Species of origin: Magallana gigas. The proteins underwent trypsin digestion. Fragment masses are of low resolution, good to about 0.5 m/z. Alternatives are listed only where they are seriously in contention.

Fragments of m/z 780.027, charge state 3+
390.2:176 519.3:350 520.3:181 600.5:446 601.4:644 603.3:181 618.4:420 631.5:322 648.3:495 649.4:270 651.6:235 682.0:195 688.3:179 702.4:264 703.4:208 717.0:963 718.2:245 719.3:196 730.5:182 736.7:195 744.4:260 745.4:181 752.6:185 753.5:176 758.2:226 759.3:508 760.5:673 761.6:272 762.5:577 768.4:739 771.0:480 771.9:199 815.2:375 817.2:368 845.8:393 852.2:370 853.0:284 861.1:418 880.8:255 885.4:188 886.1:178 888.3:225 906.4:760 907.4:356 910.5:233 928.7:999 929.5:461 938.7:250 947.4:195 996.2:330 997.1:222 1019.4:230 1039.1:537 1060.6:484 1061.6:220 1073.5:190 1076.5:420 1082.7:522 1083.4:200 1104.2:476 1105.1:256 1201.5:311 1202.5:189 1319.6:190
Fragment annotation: y3 +QSR = 390.2, y4 +E = 519.3, y5 +E = 648.3, y7 +EE = 906.4, y8 +L = 1019.4, y14++ = 861.1, b5 = 618.4, b8 +TDL = 947.4, b9 +E = 1076.5, b11 +DQ = 1319.6, b12++ +L = 717.0, b14++ +EE = 845.8, b15++ +E = 910.5, b17++ +EQ = 1039.1, b18++ +S = 1082.7, y7-H2O = 888.3, b6-NH3 = 702.4, b18-H2O++ = 1073.5, y5 isotope = 649.4, y7 isotope = 907.4
Candidate: FQQTITDLEDQLEEEEQSR, 99%
Modified residues: none; Chemical formula: C97H152N26O41; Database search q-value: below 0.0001; Protein: Myosin heavy chain, non-muscle (CGI_10008717, K1QXX7); Taxon: Magallana gigas